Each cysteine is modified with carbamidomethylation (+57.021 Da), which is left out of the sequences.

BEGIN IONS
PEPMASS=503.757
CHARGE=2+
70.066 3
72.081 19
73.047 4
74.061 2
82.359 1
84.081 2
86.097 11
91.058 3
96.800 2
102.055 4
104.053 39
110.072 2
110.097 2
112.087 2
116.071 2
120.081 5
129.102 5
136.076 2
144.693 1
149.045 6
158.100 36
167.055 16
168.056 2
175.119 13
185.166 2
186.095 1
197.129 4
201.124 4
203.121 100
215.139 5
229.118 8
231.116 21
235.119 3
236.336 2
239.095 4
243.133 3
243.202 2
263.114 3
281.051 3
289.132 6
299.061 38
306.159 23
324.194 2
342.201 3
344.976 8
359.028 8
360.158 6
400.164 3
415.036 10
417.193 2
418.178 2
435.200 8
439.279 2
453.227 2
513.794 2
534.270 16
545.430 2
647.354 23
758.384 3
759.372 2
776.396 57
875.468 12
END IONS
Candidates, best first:
  MVEIVEMR (very strong)
Calculated mass: 1005.4987 Da | Intensity explained: 67% | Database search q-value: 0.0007 | Protein: T-complex protein 1 subunit zeta-2 (Cct6b, Q61390) | Residues: 190-197 | Taxon: Mus musculus | Measured neutral mass: 1005.499 Da | Cleavage: one end was not made by the enzyme | Order taken from the database: none
What each peak is: immonium V (72.081), immonium L/I (86.097), immonium E (102.055), immonium M (104.053), immonium R-NH3 (112.087), y1 (175.119), internal-VE-CO (201.124), a2 (203.121), internal-EI-CO (215.139), internal-VE (229.118), b2 (231.116), internal-EI (243.133), y2-NH3 (289.132), y2 (306.159), internal-VEI-H2O (324.194), internal-VEI (342.201), b3 (360.158), y3-H2O (417.193), y3-NH3 (418.178), y3 (435.200), y4 (534.270), y5 (647.354), y6-H2O (758.384), y6-NH3 (759.372), y6 (776.396), y7 (875.468)

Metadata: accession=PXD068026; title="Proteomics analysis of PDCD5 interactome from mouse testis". Sampled organism(s): Mus musculus. Recorded for this sample: material: testis; genotype: wild type; extract: PDCD5 immunoprecipitate. Digestion protease: trypsin. Source instrument: Q Exactive Plus. The software merged each recognised isotope cluster into one peak at charge 1.